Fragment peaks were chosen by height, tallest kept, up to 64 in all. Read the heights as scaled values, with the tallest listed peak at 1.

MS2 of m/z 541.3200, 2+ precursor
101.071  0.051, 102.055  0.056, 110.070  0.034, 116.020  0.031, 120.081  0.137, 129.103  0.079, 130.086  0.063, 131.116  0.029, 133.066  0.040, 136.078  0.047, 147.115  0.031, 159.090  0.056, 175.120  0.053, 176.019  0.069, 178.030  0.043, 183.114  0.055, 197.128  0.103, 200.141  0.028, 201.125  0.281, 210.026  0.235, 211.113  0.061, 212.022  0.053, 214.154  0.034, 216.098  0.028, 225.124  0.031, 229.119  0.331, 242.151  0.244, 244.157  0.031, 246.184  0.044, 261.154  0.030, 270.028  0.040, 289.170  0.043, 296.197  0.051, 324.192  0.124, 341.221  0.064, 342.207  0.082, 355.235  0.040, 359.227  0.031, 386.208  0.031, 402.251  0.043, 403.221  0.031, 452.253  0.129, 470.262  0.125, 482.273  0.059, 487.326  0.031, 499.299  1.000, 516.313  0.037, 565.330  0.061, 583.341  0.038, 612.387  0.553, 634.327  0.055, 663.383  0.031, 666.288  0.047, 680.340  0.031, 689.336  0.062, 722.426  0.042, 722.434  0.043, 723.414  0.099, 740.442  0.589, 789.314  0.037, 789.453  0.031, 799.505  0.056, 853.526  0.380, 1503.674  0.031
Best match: EVIQLPLNR
Estimated probability: 50%
Alternative assignments: EVIQLPINR (50%)
Precursor neutral mass: 1080.625 Da
Matched peaks (top candidate):
101.071  0.051 "imm Q", 102.055  0.056 "a1", 110.070  0.034 "?", 116.020  0.031 "?", 120.081  0.137 "?", 129.103  0.079 "?", 130.086  0.063 "?", 131.116  0.029 "?", 133.066  0.040 "?", 136.078  0.047 "?", 147.115  0.031 "?", 159.090  0.056 "?", 175.120  0.053 "y1", 176.019  0.069 "?", 178.030  0.043 "?", 183.114  0.055 "?", 197.128  0.103 "?", 200.141  0.028 "?", 201.125  0.281 "a2", 210.026  0.235 "?", 211.113  0.061 "?", 212.022  0.053 "?", 214.154  0.034 "internal IQ-CO", 216.098  0.028 "?", 225.124  0.031 "?", 229.119  0.331 "b2", 242.151  0.244 "internal IQ", 244.157  0.031 "?", 246.184  0.044 "?", 261.154  0.030 "?", 270.028  0.040 "?", 289.170  0.043 "?", 296.197  0.051 "?", 324.192  0.124 "b3-H2O", 341.221  0.064 "internal VIQ", 342.207  0.082 "b3", 355.235  0.040 "internal IQL", 359.227  0.031 "?", 386.208  0.031 "?", 402.251  0.043 "y3", 403.221  0.031 "?", 452.253  0.129 "b4-H2O", 470.262  0.125 "b4", 482.273  0.059 "y4-NH3", 487.326  0.031 "?", 499.299  1.000 "y4", 516.313  0.037 "?", 565.330  0.061 "b5-H2O", 583.341  0.038 "b5", 612.387  0.553 "y5", 634.327  0.055 "?", 663.383  0.031 "b6-NH3", 666.288  0.047 "?", 680.340  0.031 "?", 689.336  0.062 "?", 722.426  0.042 "?", 722.434  0.043 "?", 723.414  0.099 "y6-NH3", 740.442  0.589 "y6", 789.314  0.037 "?", 789.453  0.031 "?", 799.505  0.056 "?", 853.526  0.380 "y7", 1503.674  0.031 "?"

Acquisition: The sample was taken from Bacillus thuringiensis. Proteolysis: trypsin. Tandem mass spectra were obtained on TripleTOF 6600.